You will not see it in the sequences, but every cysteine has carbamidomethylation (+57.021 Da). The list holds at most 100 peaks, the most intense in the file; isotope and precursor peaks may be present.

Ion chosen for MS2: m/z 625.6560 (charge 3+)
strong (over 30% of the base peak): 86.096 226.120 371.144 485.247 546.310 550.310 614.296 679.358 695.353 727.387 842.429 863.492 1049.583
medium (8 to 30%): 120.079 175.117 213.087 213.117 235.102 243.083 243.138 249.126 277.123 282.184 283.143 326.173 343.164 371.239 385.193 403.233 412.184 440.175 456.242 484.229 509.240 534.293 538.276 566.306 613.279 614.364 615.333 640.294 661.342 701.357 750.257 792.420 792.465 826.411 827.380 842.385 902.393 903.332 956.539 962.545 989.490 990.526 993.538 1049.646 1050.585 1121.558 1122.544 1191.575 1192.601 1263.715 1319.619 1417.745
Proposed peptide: (-17.03)-QMQLENVSVALEFLDR
Estimated confidence: confident
Not ruled out: none
Modifications: cyclisation to pyroglutamate on the N-terminus
Chemical formula: C82H131N21O27S
Theoretical neutral mass: 1873.9244 Da
Bond coverage: 11 of 15
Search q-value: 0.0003
Residues the ladder does not order: Q1-M2, N6-V7, V9-A10, L14-D15
Fragment annotation:
  86.096 Imm-L/I
  120.079 Imm-F
  175.117 y1
  243.083 b2
  343.164 internal ENV
  371.144 b3
  403.233 y3
  484.229 b4
  550.310 y4
  566.306 y10-NH3^2
  613.279 b5
  661.342 y5-H2O
  679.358 y5
  792.420 y6
  962.545 y8
  1049.583 y9
  1050.585 y9 isotope

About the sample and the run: Source species: Homo sapiens. Sample details: strain: 414C2 induced pluripotent stem cell line; material: cells. Digestion was done with trypsin. The data come from TripleTOF 5600.